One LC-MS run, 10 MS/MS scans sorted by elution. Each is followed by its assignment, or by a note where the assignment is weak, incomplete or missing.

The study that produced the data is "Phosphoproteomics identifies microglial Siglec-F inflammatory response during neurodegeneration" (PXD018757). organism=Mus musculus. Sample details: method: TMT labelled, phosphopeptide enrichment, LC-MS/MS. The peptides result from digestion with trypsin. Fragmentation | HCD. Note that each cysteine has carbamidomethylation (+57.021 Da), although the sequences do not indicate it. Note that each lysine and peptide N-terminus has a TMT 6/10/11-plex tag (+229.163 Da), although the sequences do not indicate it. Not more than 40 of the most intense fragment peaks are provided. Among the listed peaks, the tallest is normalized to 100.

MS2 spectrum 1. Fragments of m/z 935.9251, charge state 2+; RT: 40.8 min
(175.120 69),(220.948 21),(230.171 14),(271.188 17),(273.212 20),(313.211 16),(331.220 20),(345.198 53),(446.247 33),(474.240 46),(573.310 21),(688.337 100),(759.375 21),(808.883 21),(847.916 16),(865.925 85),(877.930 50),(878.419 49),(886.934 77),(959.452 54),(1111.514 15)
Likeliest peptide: DEVDAAEST(ph)PTDRR - tentative, 50%; DEVDAAESTPT(ph)DRR - doubtful, 35%; DEVDAAES(ph)TPTDRR - doubtful, 10%
Too few site-determining ions to place the modification firmly.
Source protein: Band 4.1-like protein 3 (Epb41l3, Q9WV92)
Fragment assignments, taking the likeliest candidate:
(175.120 69) [y1],(220.948 21) [unknown],(230.171 14) [intact tag],(271.188 17) [unknown],(273.212 20) [unknown],(313.211 16) [y2-H2O],(331.220 20) [y2],(345.198 53) [b1],(446.247 33) [y3],(474.240 46) [b2],(573.310 21) [b3],(688.337 100) [b4],(759.375 21) [b5],(808.883 21) [unknown],(847.916 16) [unknown],(865.925 85) [unknown],(877.930 50) [unknown],(878.419 49) [unknown],(886.934 77) [precursor-H3PO4++],(959.452 54) [b7],(1111.514 15) [unknown]

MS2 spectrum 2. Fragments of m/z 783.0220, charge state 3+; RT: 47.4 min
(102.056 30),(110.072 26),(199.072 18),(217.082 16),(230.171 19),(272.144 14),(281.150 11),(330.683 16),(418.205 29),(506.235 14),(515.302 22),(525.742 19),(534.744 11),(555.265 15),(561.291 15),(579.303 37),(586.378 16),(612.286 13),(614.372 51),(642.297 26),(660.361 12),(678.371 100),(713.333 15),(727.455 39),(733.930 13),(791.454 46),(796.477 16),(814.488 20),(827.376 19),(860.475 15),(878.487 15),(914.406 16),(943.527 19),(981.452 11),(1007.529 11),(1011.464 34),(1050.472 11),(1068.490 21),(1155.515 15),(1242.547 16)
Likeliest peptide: M(ox)TTVLSESSGPSNASHSS(ph)SR - tentative, 40%; M(ox)TTVLSESSGPSNASHS(ph)SSR - doubtful, 30%; M(ox)TTVLSESSGPSNASHSSS(ph)R - doubtful, 25%
Too few site-determining ions to place the modification firmly.
Source protein: Phospholipid transfer protein C2CD2L (C2cd2l, Q80X80)
Fragment assignments, taking the likeliest candidate:
(102.056 30) [imm. E],(110.072 26) [imm. H],(199.072 18) [int SE-H2O],(217.082 16) [int SE],(230.171 19) [intact tag],(272.144 14) [unknown],(281.150 11) [unknown],(330.683 16) [unknown],(418.205 29) [y4-H3PO4],(506.235 14) [y10-H3PO4++],(515.302 22) [b3-CH4SO],(525.742 19) [unknown],(534.744 11) [y11-H3PO4++],(555.265 15) [y5-H3PO4],(561.291 15) [b3-H2O],(579.303 37) [b3],(586.378 16) [unknown],(612.286 13) [unknown],(614.372 51) [b4-CH4SO],(642.297 26) [y6-H3PO4],(660.361 12) [b4-H2O],(678.371 100) [b4],(713.333 15) [y7-H3PO4],(727.455 39) [b5-CH4SO],(733.930 13) [unknown],(791.454 46) [b5],(796.477 16) [unknown],(814.488 20) [b6-CH4SO],(827.376 19) [y8-H3PO4],(860.475 15) [b6-H2O],(878.487 15) [b6],(914.406 16) [y9-H3PO4],(943.527 19) [b7-CH4SO],(981.452 11) [unknown],(1007.529 11) [b7],(1011.464 34) [y10-H3PO4],(1050.472 11) [unknown],(1068.490 21) [y11-H3PO4],(1155.515 15) [y12-H3PO4],(1242.547 16) [y13-H3PO4]

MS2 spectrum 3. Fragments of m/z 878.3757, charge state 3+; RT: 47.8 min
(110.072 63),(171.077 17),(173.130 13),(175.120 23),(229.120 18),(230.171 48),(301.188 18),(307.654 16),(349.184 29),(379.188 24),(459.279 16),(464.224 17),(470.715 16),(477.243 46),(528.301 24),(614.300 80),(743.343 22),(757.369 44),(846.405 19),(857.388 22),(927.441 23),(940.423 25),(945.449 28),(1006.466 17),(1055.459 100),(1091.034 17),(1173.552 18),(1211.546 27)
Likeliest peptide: TQS(ph)NDTSLDSGVDM(ox)NEHQSSR - fairly confident, 85%; T(ph)QSNDTSLDSGVDM(ox)NEHQSSR - doubtful, 10%
Too few site-determining ions to place the modification firmly.
Chemical formula: C96[13C]4H163N31[15N]O47PS
Precursor error: +5.4 ppm
Source protein: Protein FAM171B (Fam171b, Q14CH0)
Fragment assignments, taking the likeliest candidate:
(110.072 63) [imm. H],(171.077 17) [unknown],(173.130 13) [unknown],(175.120 23) [y1],(229.120 18) [int LD],(230.171 48) [intact tag],(301.188 18) [unknown],(307.654 16) [y5++],(349.184 29) [y3],(379.188 24) [unknown],(459.279 16) [b2],(464.224 17) [unknown],(470.715 16) [unknown],(477.243 46) [y4],(528.301 24) [b3-H3PO4],(614.300 80) [y5],(743.343 22) [y6],(757.369 44) [b5-H3PO4],(846.405 19) [unknown],(857.388 22) [y7],(927.441 23) [unknown],(940.423 25) [y8-CH4SO],(945.449 28) [b7-H3PO4],(1006.466 17) [unknown],(1055.459 100) [y9-CH4SO],(1091.034 17) [unknown],(1173.552 18) [b9-H3PO4],(1211.546 27) [y11-CH4SO]

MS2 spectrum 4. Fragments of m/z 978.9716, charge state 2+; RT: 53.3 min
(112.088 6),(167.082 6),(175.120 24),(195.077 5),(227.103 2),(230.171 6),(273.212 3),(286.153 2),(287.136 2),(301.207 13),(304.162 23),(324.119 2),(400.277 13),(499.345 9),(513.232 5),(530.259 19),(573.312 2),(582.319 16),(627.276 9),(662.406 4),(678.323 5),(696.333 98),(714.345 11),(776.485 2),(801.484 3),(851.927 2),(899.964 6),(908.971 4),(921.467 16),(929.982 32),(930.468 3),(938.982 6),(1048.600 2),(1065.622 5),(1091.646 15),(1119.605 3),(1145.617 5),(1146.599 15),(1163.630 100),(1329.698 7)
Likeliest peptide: AVVYRETDPS(ph)PEER - confident, 99%
Chemical formula: C78[13C]4H131N21[15N]O31P
Precursor error: +4.8 ppm
Source protein: Band 4.1-like protein 1 (Epb41l1, Q9Z2H5)
Fragment assignments:
(112.088 6) [imm. R-NH3],(167.082 6) [unknown],(175.120 24) [y1],(195.077 5) [unknown],(227.103 2) [int PE],(230.171 6) [intact tag],(273.212 3) [a1],(286.153 2) [y2-H2O],(287.136 2) [y2-NH3],(301.207 13) [b1],(304.162 23) [y2],(324.119 2) [unknown],(400.277 13) [b2],(499.345 9) [b3],(513.232 5) [y4-NH3],(530.259 19) [y4],(573.312 2) [b8-H2O++],(582.319 16) [b8++],(627.276 9) [unknown],(662.406 4) [b4],(678.323 5) [unknown],(696.333 98) [y6-H3PO4],(714.345 11) [b10++],(776.485 2) [unknown],(801.484 3) [b5-NH3],(851.927 2) [unknown],(899.964 6) [unknown],(908.971 4) [unknown],(921.467 16) [unknown],(929.982 32) [precursor-H3PO4++],(930.468 3) [unknown],(938.982 6) [unknown],(1048.600 2) [b7],(1065.622 5) [unknown],(1091.646 15) [unknown],(1119.605 3) [unknown],(1145.617 5) [b8-H2O],(1146.599 15) [b8-NH3],(1163.630 100) [b8],(1329.698 7) [b10-H3PO4]

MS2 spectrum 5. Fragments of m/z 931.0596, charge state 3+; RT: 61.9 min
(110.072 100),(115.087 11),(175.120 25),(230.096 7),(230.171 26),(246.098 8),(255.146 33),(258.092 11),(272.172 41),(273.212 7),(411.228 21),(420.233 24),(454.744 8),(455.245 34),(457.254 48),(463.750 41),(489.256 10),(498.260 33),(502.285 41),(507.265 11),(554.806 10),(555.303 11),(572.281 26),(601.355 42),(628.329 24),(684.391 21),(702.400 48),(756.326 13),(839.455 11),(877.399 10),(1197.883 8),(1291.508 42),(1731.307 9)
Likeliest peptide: GSQVTHSSLEM(ox)PCYDS(ph)DDANPR - confident, 99%
Chemical formula: C107[13C]4H173N31[15N]O46PS2
Precursor error: +3.7 ppm
Source protein: Neuron navigator 1 (Nav1, Q8CH77)
Fragment assignments:
(110.072 100) [imm. H],(115.087 11) [unknown],(175.120 25) [y1],(230.096 7) [int PC-CO],(230.171 26) [intact tag],(246.098 8) [unknown],(255.146 33) [y2-NH3],(258.092 11) [int PC],(272.172 41) [y2],(273.212 7) [unknown],(411.228 21) [b6-H2O++],(420.233 24) [b6++],(454.744 8) [b7-H2O++],(455.245 34) [unknown],(457.254 48) [y4],(463.750 41) [b7++],(489.256 10) [unknown],(498.260 33) [b8-H2O++],(502.285 41) [b3],(507.265 11) [b8++],(554.806 10) [b9-H2O++],(555.303 11) [b9-H2O++ isotope],(572.281 26) [y5],(601.355 42) [b4],(628.329 24) [b10++],(684.391 21) [b5-H2O],(702.400 48) [b5],(756.326 13) [y7-H3PO4],(839.455 11) [b6],(877.399 10) [unknown],(1197.883 8) [unknown],(1291.508 42) [y11-H3PO4],(1731.307 9) [unknown]

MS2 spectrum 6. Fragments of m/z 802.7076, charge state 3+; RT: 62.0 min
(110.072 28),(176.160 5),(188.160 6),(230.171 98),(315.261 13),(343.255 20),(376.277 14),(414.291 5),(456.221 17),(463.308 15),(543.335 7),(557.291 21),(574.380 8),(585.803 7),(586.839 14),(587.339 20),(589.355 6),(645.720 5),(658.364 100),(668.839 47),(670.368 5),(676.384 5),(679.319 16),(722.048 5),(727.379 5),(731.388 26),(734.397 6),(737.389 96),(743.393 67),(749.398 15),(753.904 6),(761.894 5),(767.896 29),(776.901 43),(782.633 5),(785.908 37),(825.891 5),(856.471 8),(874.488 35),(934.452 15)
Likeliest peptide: IAEDPSRDGPS(ph)PTSGS(ph)SK - leaning, 75%; IAEDPSRDGPS(ph)PTS(ph)GSSK - doubtful, 15%
Too few site-determining ions to place the modification firmly.
Source protein: Ryanodine receptor 2 (Ryr2, E9Q401)
Fragment assignments, taking the likeliest candidate:
(110.072 28) [unknown],(176.160 5) [unknown],(188.160 6) [unknown],(230.171 98) [intact tag],(315.261 13) [a1],(343.255 20) [b1],(376.277 14) [y1],(414.291 5) [b2],(456.221 17) [int DPSR],(463.308 15) [y2],(543.335 7) [b3],(557.291 21) [b8++],(574.380 8) [unknown],(585.803 7) [b9++],(586.839 14) [unknown],(587.339 20) [unknown],(589.355 6) [y4-H3PO4],(645.720 5) [unknown],(658.364 100) [b4],(668.839 47) [b11-H3PO4++],(670.368 5) [unknown],(676.384 5) [y5-H3PO4],(679.319 16) [unknown],(722.048 5) [unknown],(727.379 5) [unknown],(731.388 26) [unknown],(734.397 6) [unknown],(737.389 96) [unknown],(743.393 67) [unknown],(749.398 15) [unknown],(753.904 6) [unknown],(761.894 5) [unknown],(767.896 29) [b13-H3PO4++],(776.901 43) [unknown],(782.633 5) [unknown],(785.908 37) [unknown],(825.891 5) [y14-H3PO4++],(856.471 8) [unknown],(874.488 35) [y7-H3PO4],(934.452 15) [unknown]

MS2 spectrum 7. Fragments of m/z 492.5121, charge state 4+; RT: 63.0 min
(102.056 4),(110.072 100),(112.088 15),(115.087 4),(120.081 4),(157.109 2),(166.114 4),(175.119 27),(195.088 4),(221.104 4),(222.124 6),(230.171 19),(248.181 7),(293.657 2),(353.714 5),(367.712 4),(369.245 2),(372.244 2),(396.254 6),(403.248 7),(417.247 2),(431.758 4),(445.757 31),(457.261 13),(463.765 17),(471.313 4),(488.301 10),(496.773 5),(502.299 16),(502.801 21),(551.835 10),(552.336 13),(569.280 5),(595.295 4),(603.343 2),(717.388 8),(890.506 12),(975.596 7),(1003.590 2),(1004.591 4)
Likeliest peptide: RFSNVGLVHTS(ph)ERR - leaning, 65%; RFSNVGLVHT(ph)SERR - doubtful, 35%
Too few site-determining ions to place the modification firmly.
Source protein: SRC kinase signaling inhibitor 1 (Srcin1, Q9QWI6)
Fragment assignments, taking the likeliest candidate:
(102.056 4) [imm. E],(110.072 100) [imm. H],(112.088 15) [imm. R-NH3],(115.087 4) [unknown],(120.081 4) [imm. F],(157.109 2) [y1-H2O],(166.114 4) [y2++],(175.119 27) [y1],(195.088 4) [unknown],(221.104 4) [unknown],(222.124 6) [y3-NH3++],(230.171 19) [intact tag],(248.181 7) [unknown],(293.657 2) [unknown],(353.714 5) [unknown],(367.712 4) [b4++],(369.245 2) [unknown],(372.244 2) [unknown],(396.254 6) [unknown],(403.248 7) [unknown],(417.247 2) [b5++],(431.758 4) [unknown],(445.757 31) [b6++],(457.261 13) [unknown],(463.765 17) [unknown],(471.313 4) [unknown],(488.301 10) [unknown],(496.773 5) [unknown],(502.299 16) [b7++],(502.801 21) [unknown],(551.835 10) [b8++],(552.336 13) [b8++ isotope],(569.280 5) [unknown],(595.295 4) [unknown],(603.343 2) [b3-NH3],(717.388 8) [b4-NH3],(890.506 12) [b6],(975.596 7) [a7],(1003.590 2) [b7],(1004.591 4) [unknown]

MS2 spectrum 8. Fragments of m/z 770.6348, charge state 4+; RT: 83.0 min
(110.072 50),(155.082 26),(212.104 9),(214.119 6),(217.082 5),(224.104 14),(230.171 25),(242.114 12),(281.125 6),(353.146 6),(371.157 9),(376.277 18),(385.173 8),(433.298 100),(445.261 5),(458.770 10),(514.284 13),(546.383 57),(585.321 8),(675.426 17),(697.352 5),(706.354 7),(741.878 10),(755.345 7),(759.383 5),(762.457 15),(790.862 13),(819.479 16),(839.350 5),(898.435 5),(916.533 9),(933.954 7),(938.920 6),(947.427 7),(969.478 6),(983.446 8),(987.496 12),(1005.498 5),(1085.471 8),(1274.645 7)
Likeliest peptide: SQS(ph)ASSIDVSTHAPSEAAAGPGSELGK - leaning, 80%; SQSAS(ph)SIDVSTHAPSEAAAGPGSELGK - doubtful, 10%
Too few site-determining ions to place the modification firmly.
Source protein: Phosphatidylinositide phosphatase SAC2 (Inpp5f, Q8CDA1)
Fragment assignments, taking the likeliest candidate:
(110.072 50) [imm. H],(155.082 26) [int GP],(212.104 9) [int GPG],(214.119 6) [int AAA],(217.082 5) [int SE],(224.104 14) [int PGS-H2O],(230.171 25) [intact tag],(242.114 12) [int PGS],(281.125 6) [unknown],(353.146 6) [unknown],(371.157 9) [int PGSE],(376.277 18) [y1],(385.173 8) [int APSE],(433.298 100) [y2],(445.261 5) [b2],(458.770 10) [y7++],(514.284 13) [b3-H3PO4],(546.383 57) [y3],(585.321 8) [b4-H3PO4],(675.426 17) [y4],(697.352 5) [unknown],(706.354 7) [b12-H3PO4++],(741.878 10) [b13-H3PO4++],(755.345 7) [b12++],(759.383 5) [b6-H3PO4],(762.457 15) [y5],(790.862 13) [b13++],(819.479 16) [y6],(839.350 5) [b6-H2O],(898.435 5) [b16-H3PO4++],(916.533 9) [y7],(933.954 7) [b17-H3PO4++],(938.920 6) [b16-NH3++],(947.427 7) [b16++],(969.478 6) [b18-H3PO4++],(983.446 8) [unknown],(987.496 12) [b8-H3PO4],(1005.498 5) [unknown],(1085.471 8) [b8],(1274.645 7) [b11-H3PO4]

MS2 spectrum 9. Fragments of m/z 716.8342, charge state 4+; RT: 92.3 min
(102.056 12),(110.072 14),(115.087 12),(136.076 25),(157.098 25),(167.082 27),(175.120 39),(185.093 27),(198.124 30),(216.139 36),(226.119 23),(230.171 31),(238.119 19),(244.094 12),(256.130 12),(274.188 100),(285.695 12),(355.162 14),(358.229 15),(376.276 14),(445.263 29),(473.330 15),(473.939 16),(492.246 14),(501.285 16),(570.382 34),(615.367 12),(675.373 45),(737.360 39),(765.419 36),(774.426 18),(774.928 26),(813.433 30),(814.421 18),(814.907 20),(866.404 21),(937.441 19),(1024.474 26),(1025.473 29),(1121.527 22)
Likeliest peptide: QSLGESPRTLS(ph)PT(ph)PSAEGYQDVR - doubtful, 35%; QSLGES(ph)PRTLS(ph)PTPSAEGYQDVR - doubtful, 20%; QSLGESPRT(ph)LS(ph)PTPSAEGYQDVR - doubtful, 10%; QSLGES(ph)PRTLSPT(ph)PSAEGYQDVR - doubtful, 10%
Too few site-determining ions to place the modification firmly.
Fragment assignments, taking the likeliest candidate:
(102.056 12) [imm. E],(110.072 14) [unknown],(115.087 12) [unknown],(136.076 25) [imm. Y],(157.098 25) [int SP-CO],(167.082 27) [int SP-H2O],(175.120 39) [y1],(185.093 27) [int SP],(198.124 30) [unknown],(216.139 36) [unknown],(226.119 23) [unknown],(230.171 31) [intact tag],(238.119 19) [int PSA-H2O],(244.094 12) [int QD],(256.130 12) [int PSA],(274.188 100) [y2],(285.695 12) [unknown],(355.162 14) [unknown],(358.229 15) [b1],(376.276 14) [unknown],(445.263 29) [b2],(473.330 15) [unknown],(473.939 16) [unknown],(492.246 14) [unknown],(501.285 16) [unknown],(570.382 34) [unknown],(615.367 12) [b4],(675.373 45) [unknown],(737.360 39) [y6],(765.419 36) [unknown],(774.426 18) [unknown],(774.928 26) [unknown],(813.433 30) [b6-H2O],(814.421 18) [b6-NH3],(814.907 20) [unknown],(866.404 21) [y7],(937.441 19) [y8],(1024.474 26) [y9],(1025.473 29) [y9 isotope],(1121.527 22) [y10]

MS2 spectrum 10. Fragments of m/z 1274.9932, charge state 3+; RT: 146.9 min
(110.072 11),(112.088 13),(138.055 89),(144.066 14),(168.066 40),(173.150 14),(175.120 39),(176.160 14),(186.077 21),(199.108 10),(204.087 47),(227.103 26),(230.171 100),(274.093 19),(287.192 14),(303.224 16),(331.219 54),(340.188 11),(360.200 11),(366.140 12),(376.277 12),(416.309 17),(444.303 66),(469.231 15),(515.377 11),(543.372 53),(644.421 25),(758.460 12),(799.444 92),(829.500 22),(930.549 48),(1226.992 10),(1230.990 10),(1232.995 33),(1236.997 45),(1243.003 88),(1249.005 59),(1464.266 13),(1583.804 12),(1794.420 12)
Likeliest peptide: TLVTGGATPELEALIAEENALRGGYST(ph)PQTLANR - leaning, 65%; TLVTGGATPELEALIAEENALRGGYS(ph)TPQTLANR - doubtful, 15%
Too few site-determining ions to place the modification firmly.
Source protein: Calcium-activated potassium channel subunit alpha-1 (Kcnma1, Q08460)
Fragment assignments, taking the likeliest candidate:
(110.072 11) [unknown],(112.088 13) [imm. R-NH3],(138.055 89) [unknown],(144.066 14) [unknown],(168.066 40) [unknown],(173.150 14) [unknown],(175.120 39) [y1],(176.160 14) [unknown],(186.077 21) [unknown],(199.108 10) [unknown],(204.087 47) [unknown],(227.103 26) [unknown],(230.171 100) [intact tag],(274.093 19) [unknown],(287.192 14) [unknown],(303.224 16) [a1],(331.219 54) [b1],(340.188 11) [int PEL],(360.200 11) [y3],(366.140 12) [unknown],(376.277 12) [unknown],(416.309 17) [a2],(444.303 66) [b2],(469.231 15) [int PELE],(515.377 11) [a3],(543.372 53) [b3],(644.421 25) [b4],(758.460 12) [b6],(799.444 92) [y7],(829.500 22) [b7],(930.549 48) [b8],(1226.992 10) [unknown],(1230.990 10) [unknown],(1232.995 33) [unknown],(1236.997 45) [unknown],(1243.003 88) [unknown],(1249.005 59) [unknown],(1464.266 13) [unknown],(1583.804 12) [unknown],(1794.420 12) [unknown]